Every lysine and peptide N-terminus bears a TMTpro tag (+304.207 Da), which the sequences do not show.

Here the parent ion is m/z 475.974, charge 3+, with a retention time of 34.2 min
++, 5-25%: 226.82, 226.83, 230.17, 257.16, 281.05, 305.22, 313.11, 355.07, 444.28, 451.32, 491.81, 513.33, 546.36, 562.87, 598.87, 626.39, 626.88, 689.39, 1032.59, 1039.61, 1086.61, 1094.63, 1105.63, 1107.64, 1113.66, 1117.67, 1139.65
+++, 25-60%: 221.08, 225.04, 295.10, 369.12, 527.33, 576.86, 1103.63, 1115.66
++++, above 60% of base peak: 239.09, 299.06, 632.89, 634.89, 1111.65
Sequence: KTGSAVVR [fairly high]
Molecular formula: C50[13C]14H114N14[15N]4O17
Calculated monoisotopic mass: 1424.8960 Da
Source protein: Ribonuclease P protein component (rnpA, Q6MGL2)
Protein positions: 52-59
Measured neutral mass: 1424.900 Da
Order taken from the database: T2-S4, V7-R8
Fragment matches: 257.16: y2-17; 305.22: cleaved tag; 491.81: b4(2+); 527.33: b5(2+); 576.86: b6(2+); 689.39: y7

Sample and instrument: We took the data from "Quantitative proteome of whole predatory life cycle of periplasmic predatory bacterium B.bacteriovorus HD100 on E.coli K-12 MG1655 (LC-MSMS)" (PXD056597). organism=Bdellovibrio bacteriovorus HD100. Experimental condition: strain: HD100 and K-12 MG1655; material: cell pellet; genotype: wild type; medium: Ca/HEPES buffer. The protease here was trypsin. The mass spectrometer was Orbitrap Fusion Lumos.